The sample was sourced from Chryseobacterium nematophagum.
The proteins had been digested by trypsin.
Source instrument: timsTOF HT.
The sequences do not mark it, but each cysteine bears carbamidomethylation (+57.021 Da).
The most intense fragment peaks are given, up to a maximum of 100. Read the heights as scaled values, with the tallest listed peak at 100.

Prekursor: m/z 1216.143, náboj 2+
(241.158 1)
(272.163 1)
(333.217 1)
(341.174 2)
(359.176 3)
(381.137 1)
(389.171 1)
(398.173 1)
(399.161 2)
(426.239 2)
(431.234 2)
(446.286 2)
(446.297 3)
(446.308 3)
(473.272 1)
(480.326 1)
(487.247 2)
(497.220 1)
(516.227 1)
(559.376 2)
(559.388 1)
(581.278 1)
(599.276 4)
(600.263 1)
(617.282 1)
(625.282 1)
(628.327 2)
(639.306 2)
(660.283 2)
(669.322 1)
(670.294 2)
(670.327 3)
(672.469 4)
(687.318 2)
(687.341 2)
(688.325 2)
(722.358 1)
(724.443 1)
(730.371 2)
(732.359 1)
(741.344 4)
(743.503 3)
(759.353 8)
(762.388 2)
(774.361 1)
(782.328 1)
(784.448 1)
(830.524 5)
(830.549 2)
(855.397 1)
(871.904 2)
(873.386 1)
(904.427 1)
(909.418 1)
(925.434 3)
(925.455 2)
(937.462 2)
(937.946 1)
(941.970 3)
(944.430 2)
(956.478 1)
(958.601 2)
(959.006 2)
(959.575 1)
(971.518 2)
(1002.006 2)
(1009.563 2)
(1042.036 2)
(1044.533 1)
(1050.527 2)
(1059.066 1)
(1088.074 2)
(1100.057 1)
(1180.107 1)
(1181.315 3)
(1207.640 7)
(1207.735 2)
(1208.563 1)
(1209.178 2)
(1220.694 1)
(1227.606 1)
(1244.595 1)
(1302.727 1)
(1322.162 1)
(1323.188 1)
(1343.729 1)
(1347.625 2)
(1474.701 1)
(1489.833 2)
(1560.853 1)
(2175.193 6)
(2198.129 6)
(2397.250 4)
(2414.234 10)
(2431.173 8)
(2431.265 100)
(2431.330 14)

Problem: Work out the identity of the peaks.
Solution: y3 +VSK (333.22), y4 +L (446.30), y5 +I (559.38), y6 +L (672.47), y7 +A (743.50), y8 +S (830.52), y10 +GA (958.60), y20^2 (959.01), y22^2 +TV (1059.07), b7 (687.34), b13 (1244.60), b23 (2198.13), b4-H2O (398.17), b6-NH3 (599.28), b7-H2O (669.32), b7-NH3 (670.29), b8-NH3 (741.34), b9-NH3 (855.40), b10-H2O (925.43), b13-NH3 (1227.61), precursor-NH3^2 (1207.64), precursor (2431.27)

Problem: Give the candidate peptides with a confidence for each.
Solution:
  EQGTVTAANASTLNDGASALILVSK - secure, 99%

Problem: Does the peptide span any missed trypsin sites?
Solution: Missed sites: 0.